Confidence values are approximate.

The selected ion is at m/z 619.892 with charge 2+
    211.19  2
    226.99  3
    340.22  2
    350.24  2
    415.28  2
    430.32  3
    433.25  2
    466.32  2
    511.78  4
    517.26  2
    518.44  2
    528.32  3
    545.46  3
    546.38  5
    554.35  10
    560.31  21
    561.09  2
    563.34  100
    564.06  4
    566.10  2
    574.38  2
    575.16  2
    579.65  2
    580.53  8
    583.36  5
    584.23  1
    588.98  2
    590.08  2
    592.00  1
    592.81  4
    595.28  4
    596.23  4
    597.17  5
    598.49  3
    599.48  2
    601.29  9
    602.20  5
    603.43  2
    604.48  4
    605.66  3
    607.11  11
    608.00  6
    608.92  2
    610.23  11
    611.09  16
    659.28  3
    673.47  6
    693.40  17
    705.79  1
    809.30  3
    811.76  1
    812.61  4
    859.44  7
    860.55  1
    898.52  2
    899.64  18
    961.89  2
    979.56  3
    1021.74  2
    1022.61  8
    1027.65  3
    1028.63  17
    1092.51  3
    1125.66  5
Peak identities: nothing assigned
Sequence: unknown

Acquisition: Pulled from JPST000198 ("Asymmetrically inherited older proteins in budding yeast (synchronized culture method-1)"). The sample was taken from Saccharomyces cerevisiae. Sample conditions: material: daughter cells; treatment: alpha-factor synchronization; time: one cell cycle after G1 release; fraction: fraction 10. Cleaved with trypsin. The peptides were measured on LTQ Orbitrap. Fragment tolerance: 0.5 m/z.